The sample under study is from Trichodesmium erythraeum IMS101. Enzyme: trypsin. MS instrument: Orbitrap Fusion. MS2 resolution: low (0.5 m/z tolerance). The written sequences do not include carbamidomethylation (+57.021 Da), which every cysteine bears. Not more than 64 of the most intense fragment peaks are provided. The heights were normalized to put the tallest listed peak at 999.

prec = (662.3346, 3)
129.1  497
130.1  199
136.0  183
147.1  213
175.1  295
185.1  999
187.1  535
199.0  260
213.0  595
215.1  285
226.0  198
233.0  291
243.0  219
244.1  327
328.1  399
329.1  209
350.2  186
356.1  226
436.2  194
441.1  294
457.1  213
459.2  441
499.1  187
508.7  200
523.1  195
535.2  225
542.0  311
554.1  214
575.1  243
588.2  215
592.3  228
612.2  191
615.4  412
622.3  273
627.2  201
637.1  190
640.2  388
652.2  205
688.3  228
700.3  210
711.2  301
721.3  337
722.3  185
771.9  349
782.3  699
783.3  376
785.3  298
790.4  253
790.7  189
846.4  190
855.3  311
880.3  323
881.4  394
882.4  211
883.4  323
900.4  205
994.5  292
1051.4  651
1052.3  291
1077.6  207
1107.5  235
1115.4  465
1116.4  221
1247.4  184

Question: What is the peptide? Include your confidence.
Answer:
1. VLETADKISQDYNM(+15.99)TLK 99%

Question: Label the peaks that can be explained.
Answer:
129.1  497 y1-H2O
130.1  199 ?
136.0  183 Imm-Y
147.1  213 y1
175.1  295 ?
185.1  999 a2
187.1  535 ?
199.0  260 ?
213.0  595 b2
215.1  285 ?
226.0  198 ?
233.0  291 ?
243.0  219 ?
244.1  327 ?
328.1  399 ?
329.1  209 ?
350.2  186 ?
356.1  226 ?
436.2  194 b8++
441.1  294 ?
457.1  213 ?
459.2  441 ?
499.1  187 ?
508.7  200 ?
523.1  195 ?
535.2  225 ?
542.0  311 ?
554.1  214 ?
575.1  243 ?
588.2  215 ?
592.3  228 ?
612.2  191 ?
615.4  412 ?
622.3  273 y5
627.2  201 ?
637.1  190 ?
640.2  388 ?
652.2  205 ?
688.3  228 ?
700.3  210 ?
711.2  301 ?
721.3  337 ?
722.3  185 ?
771.9  349 y13++
782.3  699 ?
783.3  376 ?
785.3  298 y6
790.4  253 ?
790.7  189 ?
846.4  190 ?
855.3  311 ?
880.3  323 ?
881.4  394 ?
882.4  211 ?
883.4  323 ?
900.4  205 y7
994.5  292 ?
1051.4  651 ?
1052.3  291 ?
1077.6  207 ?
1107.5  235 ?
1115.4  465 y9
1116.4  221 y9 isotope
1247.4  184 ?

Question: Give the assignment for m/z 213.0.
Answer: The peak at m/z 213.0 is assigned to b2, which represents the first 2 residues (VL), charge 1+.